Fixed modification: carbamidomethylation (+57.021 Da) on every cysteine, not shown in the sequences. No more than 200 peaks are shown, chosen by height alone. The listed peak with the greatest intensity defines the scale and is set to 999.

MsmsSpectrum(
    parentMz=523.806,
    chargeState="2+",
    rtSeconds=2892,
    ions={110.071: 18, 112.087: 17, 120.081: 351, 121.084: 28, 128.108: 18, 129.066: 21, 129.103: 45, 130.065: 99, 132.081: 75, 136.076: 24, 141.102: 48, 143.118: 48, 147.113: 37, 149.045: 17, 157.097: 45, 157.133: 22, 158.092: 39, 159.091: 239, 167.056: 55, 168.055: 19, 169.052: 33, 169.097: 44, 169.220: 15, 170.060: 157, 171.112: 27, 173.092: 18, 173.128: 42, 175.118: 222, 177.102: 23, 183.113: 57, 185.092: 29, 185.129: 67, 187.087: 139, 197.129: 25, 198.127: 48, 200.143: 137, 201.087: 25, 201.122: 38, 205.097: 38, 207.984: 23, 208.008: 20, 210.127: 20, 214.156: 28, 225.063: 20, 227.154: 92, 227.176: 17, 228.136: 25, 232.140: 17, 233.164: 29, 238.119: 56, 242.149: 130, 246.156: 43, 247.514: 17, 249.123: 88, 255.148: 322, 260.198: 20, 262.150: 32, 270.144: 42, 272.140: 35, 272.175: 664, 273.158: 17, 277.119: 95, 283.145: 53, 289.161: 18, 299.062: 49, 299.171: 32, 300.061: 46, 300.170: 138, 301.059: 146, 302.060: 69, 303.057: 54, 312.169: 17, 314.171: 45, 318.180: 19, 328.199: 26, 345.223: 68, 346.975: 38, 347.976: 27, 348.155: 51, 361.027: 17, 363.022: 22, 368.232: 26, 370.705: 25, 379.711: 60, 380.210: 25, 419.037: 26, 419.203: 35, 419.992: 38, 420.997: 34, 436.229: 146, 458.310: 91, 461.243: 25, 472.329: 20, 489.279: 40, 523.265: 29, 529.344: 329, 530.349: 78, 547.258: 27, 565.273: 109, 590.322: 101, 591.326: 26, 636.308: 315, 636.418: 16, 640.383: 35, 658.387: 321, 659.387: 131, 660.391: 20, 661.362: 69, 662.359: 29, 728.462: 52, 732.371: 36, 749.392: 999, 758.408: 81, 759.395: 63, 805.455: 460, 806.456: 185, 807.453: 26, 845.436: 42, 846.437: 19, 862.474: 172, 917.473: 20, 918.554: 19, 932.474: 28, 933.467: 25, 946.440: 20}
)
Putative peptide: AGIFEAIVAR
Posterior probability: 99%
Lower-ranked matches: -
Calculated mass: 1045.5920 Da; Backbone bonds with an ion: 8 of 9; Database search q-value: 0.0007; Measured neutral mass: 1045.597 Da; Order not fixed by the main ion series: A1-G2
Peak labels:
m/z 175.118: y1
m/z 246.156: y2
m/z 345.223: y3
m/z 458.310: y4
m/z 529.344: y5
m/z 658.387: y6
m/z 805.455: y7
m/z 129.066: b2
m/z 242.149: b3
m/z 158.092: y1-NH3
m/z 328.199: y3-NH3
m/z 640.383: y6-H2O
m/z 214.156: a3
m/z 314.171: int(EAI)
m/z 318.180: int(GIF)
m/z 348.155: int(FEA)
m/z 112.087: immonium R-NH3
m/z 120.081: immonium F
m/z 121.084: immonium F iso1
m/z 530.349: y5 iso1
m/z 659.387: y6 iso1
m/z 660.391: y6 iso2
m/z 806.456: y7 iso1
m/z 807.453: y7 iso2

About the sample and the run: Cleavage enzyme: trypsin. Run on Q Exactive, fragmented with HCD.